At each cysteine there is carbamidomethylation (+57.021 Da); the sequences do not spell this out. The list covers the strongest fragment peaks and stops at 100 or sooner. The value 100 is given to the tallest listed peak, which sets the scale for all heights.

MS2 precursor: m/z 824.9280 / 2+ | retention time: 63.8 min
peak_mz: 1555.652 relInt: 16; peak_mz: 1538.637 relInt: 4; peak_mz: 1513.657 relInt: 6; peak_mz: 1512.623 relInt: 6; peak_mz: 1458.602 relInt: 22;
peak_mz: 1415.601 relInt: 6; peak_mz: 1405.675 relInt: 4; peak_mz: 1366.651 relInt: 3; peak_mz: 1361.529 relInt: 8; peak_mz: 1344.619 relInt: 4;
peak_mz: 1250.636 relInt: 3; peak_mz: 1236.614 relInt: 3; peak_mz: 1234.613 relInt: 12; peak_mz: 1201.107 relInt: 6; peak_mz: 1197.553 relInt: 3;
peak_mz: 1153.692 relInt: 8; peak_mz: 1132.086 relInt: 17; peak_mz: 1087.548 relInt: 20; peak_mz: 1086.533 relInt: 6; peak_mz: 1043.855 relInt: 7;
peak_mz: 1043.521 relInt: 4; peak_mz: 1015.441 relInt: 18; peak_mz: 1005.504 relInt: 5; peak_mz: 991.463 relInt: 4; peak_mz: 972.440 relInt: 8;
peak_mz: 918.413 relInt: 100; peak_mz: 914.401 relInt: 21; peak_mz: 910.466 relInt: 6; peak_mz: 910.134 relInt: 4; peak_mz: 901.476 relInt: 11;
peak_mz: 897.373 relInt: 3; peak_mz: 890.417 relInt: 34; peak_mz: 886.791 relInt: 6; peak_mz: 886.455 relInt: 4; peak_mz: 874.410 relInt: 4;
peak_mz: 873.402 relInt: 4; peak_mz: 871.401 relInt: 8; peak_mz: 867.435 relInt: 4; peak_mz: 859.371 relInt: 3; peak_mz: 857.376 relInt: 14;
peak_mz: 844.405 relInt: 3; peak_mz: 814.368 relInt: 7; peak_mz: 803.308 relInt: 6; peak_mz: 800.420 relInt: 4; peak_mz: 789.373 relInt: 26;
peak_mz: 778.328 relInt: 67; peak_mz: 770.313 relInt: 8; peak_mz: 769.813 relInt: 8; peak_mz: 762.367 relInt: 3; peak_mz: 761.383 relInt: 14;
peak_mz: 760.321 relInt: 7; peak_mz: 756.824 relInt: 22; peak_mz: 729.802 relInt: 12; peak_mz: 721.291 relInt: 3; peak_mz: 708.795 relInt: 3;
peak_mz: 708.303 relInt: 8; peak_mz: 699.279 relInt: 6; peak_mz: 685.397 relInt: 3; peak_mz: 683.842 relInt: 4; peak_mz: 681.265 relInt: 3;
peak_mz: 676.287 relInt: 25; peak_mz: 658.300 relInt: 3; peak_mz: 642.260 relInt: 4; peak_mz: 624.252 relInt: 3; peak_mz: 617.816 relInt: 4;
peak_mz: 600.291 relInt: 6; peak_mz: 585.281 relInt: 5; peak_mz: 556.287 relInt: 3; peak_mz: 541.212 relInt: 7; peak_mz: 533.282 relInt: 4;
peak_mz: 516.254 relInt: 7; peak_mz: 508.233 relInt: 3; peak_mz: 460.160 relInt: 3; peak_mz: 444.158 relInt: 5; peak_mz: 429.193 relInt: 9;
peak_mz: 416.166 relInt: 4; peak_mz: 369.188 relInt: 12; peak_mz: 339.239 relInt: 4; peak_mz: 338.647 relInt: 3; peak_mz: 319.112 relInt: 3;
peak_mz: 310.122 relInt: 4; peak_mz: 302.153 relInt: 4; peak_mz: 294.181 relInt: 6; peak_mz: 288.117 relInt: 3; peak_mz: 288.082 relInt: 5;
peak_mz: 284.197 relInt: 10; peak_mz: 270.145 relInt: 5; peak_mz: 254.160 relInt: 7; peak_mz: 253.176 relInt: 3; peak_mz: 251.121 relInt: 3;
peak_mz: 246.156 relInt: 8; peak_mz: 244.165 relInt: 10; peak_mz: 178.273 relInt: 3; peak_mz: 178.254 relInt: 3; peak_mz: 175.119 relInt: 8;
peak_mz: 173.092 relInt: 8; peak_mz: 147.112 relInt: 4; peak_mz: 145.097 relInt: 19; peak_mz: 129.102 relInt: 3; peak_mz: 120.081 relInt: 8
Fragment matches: y1+ at 147.11; y2+ at 244.17; y6+ at 685.40; y7+ at 800.42; y8+ at 901.48; y9+ at 1087.55; y10+ at 1234.61; y10++ at 617.82; b3+ at 284.20; b12+ at 1405.68; y1-H2O+ at 129.10; immonium F at 120.08
Suggested sequence: LGLMFWTDQGKQPK
Probability: 90%
Molecular formula: C76H117N19O20S; Theoretical neutral mass: 1647.8443 Da; Share of listed intensity explained: 11%; Cleavages seen: 8 of 13; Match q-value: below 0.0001; From protein: Low-density lipoprotein receptor-related protein 2 (Lrp2, A2ARV4); Organism: Mus musculus; Observed mass: 1647.841 Da

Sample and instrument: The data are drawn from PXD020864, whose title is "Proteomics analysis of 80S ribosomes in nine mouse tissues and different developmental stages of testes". Sampled organism(s): Mus musculus. Protease for the digest: trypsin. Instrument and fragmentation method: Orbitrap Fusion Lumos, HCD.